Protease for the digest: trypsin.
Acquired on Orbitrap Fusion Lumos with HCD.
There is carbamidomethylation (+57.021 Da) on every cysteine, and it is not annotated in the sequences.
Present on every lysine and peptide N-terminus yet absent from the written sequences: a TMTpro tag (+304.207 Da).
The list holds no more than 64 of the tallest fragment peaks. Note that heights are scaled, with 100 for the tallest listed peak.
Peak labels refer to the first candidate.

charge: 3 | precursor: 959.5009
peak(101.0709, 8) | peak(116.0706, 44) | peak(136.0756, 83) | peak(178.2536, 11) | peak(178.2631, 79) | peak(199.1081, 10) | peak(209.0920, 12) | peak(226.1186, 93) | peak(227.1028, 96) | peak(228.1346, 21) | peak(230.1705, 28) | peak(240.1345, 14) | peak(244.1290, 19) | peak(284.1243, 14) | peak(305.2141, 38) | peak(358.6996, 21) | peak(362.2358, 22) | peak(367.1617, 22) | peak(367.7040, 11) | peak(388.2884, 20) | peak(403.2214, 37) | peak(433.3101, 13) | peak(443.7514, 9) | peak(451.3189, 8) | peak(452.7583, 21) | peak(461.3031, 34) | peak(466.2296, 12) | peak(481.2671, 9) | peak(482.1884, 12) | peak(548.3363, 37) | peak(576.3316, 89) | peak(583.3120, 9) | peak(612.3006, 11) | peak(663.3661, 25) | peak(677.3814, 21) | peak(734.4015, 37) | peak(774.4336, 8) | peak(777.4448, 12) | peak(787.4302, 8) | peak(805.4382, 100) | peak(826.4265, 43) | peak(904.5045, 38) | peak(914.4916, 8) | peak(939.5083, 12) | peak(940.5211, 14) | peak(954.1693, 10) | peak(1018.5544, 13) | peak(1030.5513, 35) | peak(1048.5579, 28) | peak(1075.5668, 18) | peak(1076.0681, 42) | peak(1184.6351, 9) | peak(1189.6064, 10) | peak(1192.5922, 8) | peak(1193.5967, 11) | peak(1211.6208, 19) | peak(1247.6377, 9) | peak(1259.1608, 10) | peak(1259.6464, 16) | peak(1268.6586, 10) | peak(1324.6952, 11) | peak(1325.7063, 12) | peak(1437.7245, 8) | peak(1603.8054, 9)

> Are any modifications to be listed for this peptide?
Yes, it is modified: deamidation on N3.

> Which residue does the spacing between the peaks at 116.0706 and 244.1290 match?
That is a gap of 128.0584, so it matches glutamine (Q) (residue mass 128.0586).

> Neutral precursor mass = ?
2875.481 Da, which is the difference m/z − 1.00728 multiplied by 3.

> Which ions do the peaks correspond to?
[(116.0706, "y1"), (244.1290, "y2"), (362.2358, "b1"), (461.3031, "b2"), (576.3316, "b3"), (677.3814, "b4"), (734.4015, "b5"), (805.4382, "b6"), (904.5045, "b7"), (1048.5579, "b9"), (1211.6208, "b10"), (1324.6952, "b11"), (1075.5668, "b15^2+"), (226.1186, "y2-18"), (227.1028, "y2-17"), (612.3006, "y6-18"), (787.4302, "b6-18"), (1030.5513, "b9-18"), (433.3101, "a2"), (548.3363, "a3"), (777.4448, "a6"), (228.1346, "internal-VQ"), (284.1243, "internal-PEG"), (663.3661, "internal-DKD"), (774.4336, "internal-KDPE"), (826.4265, "internal-YDKD"), (101.0709, "immonium Q"), (136.0756, "immonium Y"), (305.2141, "tag ion"), (1076.0681, "b15^2+ isotope"), (1325.7063, "b11 isotope")]

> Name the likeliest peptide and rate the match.
GVN(deam)TGAVGSYIYDKDPEGTVQP (firm)

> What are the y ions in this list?
y1 and y2.